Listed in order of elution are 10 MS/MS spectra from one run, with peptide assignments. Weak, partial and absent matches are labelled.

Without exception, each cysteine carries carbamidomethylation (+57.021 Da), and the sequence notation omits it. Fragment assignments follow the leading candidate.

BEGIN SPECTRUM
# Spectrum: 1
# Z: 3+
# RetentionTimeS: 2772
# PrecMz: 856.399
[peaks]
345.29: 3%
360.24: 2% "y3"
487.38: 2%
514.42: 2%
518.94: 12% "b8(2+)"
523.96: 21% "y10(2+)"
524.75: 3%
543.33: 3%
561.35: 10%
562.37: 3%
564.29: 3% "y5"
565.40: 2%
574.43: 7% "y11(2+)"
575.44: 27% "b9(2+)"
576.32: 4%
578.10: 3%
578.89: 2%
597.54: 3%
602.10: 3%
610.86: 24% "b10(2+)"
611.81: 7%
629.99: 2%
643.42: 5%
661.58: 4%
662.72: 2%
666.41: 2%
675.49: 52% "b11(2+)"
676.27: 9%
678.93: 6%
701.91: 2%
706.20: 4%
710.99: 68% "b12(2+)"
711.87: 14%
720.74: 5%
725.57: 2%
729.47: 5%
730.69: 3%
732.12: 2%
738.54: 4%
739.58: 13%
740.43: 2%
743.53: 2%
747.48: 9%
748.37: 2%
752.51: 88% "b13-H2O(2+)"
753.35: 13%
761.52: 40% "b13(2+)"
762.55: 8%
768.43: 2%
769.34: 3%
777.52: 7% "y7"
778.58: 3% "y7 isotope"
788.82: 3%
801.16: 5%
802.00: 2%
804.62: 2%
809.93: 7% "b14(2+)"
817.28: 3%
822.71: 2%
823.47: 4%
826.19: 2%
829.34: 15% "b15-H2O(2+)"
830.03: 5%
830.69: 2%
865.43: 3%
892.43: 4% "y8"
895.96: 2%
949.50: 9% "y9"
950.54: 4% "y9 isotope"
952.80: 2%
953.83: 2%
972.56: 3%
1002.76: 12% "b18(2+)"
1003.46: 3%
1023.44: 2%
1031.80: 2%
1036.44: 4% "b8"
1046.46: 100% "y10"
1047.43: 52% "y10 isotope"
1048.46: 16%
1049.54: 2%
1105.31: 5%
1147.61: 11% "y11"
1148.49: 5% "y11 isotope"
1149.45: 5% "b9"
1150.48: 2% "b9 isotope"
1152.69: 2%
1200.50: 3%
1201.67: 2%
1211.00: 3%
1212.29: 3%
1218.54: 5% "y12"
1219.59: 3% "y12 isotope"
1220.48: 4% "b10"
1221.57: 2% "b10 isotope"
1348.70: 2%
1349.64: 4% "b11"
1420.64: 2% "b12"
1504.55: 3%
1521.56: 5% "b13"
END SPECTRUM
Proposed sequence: [Formyl]-SIEM[Oxidation]HHEQLAEATPGDNVGFNVK, probability 0.45; S[Formyl]IEM[Oxidation]HHEQLAEATPGDNVGFNVK, probability 0.40
The fragments leave the site open.

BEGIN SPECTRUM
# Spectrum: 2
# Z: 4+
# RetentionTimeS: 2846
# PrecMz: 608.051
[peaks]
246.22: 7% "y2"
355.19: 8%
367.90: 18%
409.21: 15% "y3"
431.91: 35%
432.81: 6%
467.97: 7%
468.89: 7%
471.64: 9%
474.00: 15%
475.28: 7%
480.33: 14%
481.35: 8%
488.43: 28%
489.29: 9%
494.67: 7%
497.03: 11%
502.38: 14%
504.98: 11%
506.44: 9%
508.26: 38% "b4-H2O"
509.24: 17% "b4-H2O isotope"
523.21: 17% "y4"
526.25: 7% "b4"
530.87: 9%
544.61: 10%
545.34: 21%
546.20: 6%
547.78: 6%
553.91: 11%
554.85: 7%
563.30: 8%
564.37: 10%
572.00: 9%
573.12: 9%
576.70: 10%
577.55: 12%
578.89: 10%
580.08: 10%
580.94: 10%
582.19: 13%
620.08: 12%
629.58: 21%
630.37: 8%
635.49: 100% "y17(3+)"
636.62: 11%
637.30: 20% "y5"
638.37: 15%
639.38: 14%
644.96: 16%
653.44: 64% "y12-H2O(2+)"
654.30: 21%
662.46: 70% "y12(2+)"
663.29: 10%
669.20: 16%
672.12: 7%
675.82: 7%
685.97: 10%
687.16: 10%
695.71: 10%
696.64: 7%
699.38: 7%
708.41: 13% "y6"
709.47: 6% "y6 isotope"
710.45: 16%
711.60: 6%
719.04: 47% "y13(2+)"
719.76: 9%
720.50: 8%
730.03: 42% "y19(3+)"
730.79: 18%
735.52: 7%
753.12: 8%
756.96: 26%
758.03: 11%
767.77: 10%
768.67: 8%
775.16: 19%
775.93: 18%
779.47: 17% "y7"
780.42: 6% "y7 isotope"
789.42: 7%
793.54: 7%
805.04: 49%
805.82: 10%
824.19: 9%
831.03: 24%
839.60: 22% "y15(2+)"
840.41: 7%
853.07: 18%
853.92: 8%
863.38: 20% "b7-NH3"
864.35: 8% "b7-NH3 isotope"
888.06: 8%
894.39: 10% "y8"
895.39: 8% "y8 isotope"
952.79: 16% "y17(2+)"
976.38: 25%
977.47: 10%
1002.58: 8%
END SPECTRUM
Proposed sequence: QLFHPEQLIS[Formyl]GKEDAANNYAR, probability 0.85

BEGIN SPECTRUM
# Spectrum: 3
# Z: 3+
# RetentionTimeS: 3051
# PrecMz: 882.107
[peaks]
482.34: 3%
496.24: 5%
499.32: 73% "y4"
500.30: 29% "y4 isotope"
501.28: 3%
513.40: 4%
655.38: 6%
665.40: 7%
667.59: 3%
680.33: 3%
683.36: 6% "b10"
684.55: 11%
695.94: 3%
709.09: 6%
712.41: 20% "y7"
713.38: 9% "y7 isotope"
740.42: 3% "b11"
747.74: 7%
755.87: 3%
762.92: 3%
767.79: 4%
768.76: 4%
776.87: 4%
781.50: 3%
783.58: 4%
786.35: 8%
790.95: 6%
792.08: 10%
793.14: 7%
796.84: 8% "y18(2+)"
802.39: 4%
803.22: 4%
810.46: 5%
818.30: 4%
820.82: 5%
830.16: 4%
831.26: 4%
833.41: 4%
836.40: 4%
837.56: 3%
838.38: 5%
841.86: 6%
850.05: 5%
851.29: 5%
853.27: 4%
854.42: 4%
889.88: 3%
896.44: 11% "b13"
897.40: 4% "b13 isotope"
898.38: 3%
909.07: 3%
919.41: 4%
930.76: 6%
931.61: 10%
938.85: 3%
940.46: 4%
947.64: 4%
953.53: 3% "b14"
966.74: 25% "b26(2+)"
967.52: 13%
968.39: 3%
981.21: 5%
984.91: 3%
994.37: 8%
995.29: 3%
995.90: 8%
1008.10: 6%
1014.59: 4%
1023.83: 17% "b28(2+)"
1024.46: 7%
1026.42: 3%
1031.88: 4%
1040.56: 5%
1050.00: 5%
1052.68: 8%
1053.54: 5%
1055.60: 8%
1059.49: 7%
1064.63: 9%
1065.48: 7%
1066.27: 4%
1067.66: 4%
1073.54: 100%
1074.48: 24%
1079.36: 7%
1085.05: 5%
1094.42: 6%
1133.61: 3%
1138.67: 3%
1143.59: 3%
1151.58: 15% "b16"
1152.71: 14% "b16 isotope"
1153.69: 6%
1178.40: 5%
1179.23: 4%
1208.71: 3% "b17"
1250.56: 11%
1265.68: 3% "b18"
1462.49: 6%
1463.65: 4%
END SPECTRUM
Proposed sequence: AGAGGGAAGIGGVGVVGGGGGGGM[Oxidation]YAGGVPINR selected as M+1, probability 0.90

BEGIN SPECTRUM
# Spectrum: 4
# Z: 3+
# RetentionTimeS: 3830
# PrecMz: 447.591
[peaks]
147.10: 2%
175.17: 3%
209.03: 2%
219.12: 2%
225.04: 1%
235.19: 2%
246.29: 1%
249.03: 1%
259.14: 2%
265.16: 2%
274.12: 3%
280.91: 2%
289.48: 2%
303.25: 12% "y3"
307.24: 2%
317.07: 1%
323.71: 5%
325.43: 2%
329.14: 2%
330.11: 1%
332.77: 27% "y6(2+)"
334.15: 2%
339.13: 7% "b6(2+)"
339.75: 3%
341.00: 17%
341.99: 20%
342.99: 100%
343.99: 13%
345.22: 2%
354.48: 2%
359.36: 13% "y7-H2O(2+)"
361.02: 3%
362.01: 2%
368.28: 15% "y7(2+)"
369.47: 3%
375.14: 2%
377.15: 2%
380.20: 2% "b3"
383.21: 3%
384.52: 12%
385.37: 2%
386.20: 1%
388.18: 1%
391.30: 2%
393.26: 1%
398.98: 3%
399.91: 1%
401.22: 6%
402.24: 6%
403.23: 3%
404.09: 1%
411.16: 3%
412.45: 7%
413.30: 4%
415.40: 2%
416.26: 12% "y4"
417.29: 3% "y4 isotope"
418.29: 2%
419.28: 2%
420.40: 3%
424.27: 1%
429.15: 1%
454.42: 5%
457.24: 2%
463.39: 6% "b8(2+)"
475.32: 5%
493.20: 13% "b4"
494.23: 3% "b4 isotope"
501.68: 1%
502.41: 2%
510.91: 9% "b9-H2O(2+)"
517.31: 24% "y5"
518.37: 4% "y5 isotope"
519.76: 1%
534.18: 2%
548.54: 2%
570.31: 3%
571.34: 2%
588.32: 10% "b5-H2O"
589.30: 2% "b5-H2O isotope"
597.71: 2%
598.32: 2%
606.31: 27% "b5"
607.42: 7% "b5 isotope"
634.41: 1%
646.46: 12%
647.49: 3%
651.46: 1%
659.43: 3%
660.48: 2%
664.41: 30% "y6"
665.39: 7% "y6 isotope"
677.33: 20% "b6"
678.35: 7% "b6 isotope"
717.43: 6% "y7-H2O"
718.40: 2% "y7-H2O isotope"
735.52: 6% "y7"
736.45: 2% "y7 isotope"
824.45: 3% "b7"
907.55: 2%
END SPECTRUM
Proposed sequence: [Acetyl]-EHALLAFTLGVK, probability 0.65

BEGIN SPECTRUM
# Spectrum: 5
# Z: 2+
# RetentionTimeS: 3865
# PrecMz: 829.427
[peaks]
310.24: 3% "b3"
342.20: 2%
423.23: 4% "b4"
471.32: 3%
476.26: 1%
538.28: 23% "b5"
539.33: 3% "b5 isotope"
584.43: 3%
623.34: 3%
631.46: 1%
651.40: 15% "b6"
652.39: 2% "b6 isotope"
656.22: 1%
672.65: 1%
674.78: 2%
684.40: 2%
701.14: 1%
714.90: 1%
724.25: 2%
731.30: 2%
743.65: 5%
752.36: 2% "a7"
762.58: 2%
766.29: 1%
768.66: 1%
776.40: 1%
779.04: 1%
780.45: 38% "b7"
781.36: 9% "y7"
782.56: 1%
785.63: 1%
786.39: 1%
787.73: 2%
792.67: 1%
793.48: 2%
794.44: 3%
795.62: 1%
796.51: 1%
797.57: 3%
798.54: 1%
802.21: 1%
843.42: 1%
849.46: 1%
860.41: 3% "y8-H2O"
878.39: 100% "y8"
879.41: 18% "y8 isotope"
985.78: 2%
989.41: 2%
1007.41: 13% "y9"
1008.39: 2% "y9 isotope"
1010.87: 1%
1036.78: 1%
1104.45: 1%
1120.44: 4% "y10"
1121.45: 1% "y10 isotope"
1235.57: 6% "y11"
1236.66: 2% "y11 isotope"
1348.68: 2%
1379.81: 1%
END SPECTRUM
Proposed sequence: [Delta:H(2)C(2)]-AVLIDLEPGTM[Oxidation]DSVR, probability 0.90

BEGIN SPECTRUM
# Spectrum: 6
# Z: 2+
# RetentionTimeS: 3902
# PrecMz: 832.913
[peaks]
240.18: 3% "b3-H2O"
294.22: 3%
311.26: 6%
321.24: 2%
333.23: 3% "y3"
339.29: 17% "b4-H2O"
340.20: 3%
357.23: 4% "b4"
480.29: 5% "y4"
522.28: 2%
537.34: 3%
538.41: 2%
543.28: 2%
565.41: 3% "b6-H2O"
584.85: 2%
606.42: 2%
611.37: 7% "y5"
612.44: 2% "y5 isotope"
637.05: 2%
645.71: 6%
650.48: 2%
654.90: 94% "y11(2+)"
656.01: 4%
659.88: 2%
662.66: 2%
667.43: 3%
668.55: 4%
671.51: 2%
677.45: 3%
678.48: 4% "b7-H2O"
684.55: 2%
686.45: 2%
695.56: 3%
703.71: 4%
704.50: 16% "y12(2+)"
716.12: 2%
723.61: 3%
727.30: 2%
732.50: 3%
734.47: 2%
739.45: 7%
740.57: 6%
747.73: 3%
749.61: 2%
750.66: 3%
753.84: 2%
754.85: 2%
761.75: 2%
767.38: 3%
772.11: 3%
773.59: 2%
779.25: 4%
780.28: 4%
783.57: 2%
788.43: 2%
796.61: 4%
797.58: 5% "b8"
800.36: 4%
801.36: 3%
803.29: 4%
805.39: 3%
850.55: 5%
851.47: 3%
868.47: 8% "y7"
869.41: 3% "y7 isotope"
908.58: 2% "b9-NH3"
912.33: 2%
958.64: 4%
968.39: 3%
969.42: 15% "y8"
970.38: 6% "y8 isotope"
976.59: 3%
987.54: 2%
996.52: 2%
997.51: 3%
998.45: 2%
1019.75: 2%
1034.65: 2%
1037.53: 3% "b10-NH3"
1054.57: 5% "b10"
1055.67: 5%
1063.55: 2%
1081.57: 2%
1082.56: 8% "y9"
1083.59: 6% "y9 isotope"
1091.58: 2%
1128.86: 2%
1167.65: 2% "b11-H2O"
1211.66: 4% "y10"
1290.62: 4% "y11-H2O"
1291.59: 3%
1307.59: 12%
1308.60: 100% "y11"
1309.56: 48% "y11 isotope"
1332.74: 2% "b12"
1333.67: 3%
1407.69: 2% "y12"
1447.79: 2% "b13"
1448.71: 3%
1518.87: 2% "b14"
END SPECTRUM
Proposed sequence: GLSVPELTQQ[Deamidated]MFDAK, probability 0.60; GLSVPELTQ[Deamidated]QMFDAK, probability 0.40
The fragments leave the site open.

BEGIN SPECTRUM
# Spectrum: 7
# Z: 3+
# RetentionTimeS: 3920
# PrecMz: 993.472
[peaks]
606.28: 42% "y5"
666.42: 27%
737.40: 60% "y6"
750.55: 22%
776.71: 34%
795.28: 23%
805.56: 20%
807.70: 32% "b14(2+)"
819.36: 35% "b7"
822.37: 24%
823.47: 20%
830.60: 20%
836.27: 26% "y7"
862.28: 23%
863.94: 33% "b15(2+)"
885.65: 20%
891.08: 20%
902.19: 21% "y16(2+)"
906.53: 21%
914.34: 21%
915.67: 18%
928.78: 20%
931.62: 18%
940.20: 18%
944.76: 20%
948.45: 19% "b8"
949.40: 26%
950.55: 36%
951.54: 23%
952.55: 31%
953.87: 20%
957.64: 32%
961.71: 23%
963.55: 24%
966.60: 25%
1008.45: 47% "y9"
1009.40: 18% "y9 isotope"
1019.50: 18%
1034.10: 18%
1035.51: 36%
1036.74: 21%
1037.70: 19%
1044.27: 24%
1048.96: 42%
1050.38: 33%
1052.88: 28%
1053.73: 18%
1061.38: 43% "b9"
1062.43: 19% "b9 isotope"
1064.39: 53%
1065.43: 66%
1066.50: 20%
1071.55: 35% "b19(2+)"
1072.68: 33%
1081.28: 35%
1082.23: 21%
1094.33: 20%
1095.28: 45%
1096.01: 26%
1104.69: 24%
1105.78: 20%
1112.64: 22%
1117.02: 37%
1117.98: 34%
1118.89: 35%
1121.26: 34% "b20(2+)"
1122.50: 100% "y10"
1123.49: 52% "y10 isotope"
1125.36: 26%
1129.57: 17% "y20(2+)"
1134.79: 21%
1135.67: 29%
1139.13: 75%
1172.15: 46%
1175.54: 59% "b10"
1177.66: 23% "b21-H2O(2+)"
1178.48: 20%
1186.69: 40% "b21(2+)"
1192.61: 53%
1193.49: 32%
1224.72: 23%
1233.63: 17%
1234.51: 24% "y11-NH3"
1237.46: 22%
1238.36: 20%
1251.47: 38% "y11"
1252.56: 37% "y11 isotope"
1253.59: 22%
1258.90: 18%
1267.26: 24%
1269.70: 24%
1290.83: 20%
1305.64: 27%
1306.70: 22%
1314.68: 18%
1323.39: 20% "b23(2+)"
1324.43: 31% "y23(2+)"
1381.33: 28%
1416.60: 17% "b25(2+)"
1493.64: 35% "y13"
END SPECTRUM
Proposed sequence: SKDCTQVEINPLVELENGDVMCIDAK selected as M+1, probability 0.99

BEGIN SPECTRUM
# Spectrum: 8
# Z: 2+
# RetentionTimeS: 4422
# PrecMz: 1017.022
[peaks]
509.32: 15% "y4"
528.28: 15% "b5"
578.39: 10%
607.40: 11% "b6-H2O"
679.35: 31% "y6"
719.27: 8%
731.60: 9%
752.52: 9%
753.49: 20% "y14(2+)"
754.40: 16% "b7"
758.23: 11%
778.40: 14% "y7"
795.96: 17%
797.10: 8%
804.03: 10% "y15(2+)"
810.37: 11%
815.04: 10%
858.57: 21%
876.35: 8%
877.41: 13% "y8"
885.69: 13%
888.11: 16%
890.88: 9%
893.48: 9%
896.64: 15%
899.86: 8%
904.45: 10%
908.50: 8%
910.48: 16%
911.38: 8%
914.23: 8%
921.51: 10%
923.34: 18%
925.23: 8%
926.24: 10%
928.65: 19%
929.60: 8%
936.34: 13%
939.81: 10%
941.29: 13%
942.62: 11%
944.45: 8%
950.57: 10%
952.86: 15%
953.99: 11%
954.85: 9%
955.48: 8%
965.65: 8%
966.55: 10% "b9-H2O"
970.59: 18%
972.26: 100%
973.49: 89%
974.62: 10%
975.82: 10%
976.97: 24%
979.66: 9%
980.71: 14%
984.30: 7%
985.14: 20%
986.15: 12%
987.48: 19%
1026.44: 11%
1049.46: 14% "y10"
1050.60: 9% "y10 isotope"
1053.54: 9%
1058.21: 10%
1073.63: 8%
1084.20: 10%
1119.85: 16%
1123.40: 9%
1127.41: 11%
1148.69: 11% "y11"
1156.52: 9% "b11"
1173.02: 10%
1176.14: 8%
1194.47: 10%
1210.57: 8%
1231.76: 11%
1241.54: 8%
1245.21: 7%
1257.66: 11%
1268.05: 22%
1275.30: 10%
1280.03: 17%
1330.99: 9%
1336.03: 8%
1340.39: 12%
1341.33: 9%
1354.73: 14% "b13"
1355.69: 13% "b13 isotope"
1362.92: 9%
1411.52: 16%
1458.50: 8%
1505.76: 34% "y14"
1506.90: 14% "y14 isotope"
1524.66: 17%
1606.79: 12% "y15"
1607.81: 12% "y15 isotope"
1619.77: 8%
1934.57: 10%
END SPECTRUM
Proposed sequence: DVVITPEMVGS[Formyl]VVGIYNGR, probability 0.90

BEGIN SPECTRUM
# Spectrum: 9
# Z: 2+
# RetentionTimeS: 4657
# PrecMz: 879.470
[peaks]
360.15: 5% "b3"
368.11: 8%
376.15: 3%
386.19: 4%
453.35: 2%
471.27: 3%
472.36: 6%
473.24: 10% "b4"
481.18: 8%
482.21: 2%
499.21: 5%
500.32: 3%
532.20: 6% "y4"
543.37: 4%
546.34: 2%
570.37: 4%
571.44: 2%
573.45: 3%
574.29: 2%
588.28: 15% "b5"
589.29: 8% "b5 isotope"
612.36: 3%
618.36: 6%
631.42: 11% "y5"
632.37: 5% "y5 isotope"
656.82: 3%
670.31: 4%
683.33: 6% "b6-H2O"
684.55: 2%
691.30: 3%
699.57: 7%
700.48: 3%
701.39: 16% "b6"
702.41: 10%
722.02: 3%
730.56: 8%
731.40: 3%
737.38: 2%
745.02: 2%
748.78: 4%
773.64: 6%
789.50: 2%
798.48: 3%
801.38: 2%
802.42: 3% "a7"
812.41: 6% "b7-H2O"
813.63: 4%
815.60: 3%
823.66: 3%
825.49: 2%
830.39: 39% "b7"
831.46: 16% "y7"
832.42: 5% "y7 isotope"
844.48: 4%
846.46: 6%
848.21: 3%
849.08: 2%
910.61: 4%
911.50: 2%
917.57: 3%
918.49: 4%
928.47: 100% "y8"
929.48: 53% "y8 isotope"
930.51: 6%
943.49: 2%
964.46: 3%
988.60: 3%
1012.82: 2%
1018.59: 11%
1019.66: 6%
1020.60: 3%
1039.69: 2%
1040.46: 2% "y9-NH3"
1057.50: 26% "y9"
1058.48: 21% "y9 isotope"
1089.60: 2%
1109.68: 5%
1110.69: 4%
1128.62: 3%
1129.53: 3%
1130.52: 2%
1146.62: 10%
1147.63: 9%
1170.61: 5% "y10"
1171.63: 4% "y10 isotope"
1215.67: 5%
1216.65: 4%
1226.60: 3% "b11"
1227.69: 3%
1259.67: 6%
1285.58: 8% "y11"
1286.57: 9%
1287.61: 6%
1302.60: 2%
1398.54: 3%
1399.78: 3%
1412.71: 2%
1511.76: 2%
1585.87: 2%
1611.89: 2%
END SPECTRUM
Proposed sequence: [Acetyl]-AVFLDLEPTVVDEIR, probability 0.85

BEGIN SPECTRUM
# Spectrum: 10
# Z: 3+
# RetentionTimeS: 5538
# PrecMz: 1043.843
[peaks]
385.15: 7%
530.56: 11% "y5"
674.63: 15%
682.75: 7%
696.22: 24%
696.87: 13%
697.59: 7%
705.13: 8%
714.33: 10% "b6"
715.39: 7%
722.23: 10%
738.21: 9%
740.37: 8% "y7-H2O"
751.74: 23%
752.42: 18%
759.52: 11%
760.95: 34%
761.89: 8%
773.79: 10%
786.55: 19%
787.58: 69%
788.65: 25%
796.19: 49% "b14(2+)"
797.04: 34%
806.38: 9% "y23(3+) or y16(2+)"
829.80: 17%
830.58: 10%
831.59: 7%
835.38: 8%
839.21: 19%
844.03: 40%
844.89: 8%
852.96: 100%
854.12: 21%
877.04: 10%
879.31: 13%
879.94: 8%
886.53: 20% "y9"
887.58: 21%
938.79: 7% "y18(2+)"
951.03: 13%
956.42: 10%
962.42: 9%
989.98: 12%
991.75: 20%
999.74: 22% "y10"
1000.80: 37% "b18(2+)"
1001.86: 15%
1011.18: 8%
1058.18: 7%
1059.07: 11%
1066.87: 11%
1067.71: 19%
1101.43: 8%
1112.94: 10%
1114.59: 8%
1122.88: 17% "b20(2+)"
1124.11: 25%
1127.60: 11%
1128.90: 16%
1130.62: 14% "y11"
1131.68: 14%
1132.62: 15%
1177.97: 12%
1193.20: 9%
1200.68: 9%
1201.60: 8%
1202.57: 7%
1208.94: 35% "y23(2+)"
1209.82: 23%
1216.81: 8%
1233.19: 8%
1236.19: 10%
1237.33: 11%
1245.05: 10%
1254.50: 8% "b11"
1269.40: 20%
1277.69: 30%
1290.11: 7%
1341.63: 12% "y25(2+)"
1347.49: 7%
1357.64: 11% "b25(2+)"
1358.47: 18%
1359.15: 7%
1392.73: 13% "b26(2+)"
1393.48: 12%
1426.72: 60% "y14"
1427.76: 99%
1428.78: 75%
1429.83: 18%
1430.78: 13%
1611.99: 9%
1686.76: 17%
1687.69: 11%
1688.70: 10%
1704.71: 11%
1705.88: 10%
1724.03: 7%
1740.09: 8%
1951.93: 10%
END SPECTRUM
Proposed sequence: ENGFEHPSEVQHQALPQAMLGADILAQAK, probability 0.90

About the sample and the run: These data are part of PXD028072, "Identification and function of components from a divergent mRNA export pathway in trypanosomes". organism=Trypanosoma cruzi Dm28c. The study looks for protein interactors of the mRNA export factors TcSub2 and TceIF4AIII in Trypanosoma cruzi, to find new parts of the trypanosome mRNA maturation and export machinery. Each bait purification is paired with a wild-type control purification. The sample: strain: Dm28c; treatment: pull-down bait TcSub2. enzyme=trypsin. Which instrument? LTQ Orbitrap XL ETD. MS2 resolution: low (0.5 m/z tolerance).